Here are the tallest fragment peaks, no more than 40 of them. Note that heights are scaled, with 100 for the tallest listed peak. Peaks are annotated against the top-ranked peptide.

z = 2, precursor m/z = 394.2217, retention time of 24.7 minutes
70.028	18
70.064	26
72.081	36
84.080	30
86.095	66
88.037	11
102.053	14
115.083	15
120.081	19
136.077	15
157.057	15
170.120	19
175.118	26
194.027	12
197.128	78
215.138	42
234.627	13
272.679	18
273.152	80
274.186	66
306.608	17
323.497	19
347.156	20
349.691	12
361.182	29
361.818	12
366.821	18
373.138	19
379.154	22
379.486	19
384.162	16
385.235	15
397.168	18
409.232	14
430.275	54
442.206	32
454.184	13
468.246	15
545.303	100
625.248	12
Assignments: 175.12 y1; 274.19 y2; 430.28 y4; 545.30 y5; 273.15 y5(2+); 397.17 b4-H2O; 102.05 a1; 215.14 a2; 72.08 imm V; 86.10 imm L/I; 88.04 imm D
Peptide: EIDGVVR
Conf.: good, 90%
Formula: C33H58N10O12; Bond coverage: 4 of 6; Precursor neutral mass: 786.429 Da; Order not fixed by the main ion series: E1-I2, G4-V5

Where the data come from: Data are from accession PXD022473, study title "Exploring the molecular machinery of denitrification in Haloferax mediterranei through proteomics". Sample origin: Haloferax mediterranei ATCC 33500. Recorded for this sample: strain: R-4 (ATCC 33500); material: membrane fraction (detergent micelles); genotype: wild type; treatment: anaerobic with 50 mM nitrate (denitrifying); time: 6 days anaerobic incubation; medium: 20% salt water with 0.5% yeast extract; extract: Triton X-100 solubilised membrane proteins; method: reversed-phase peptide LC, positive ESI QTOF, Auto MS/MS. Protease for the digest: trypsin. The method of fragmentation was CID.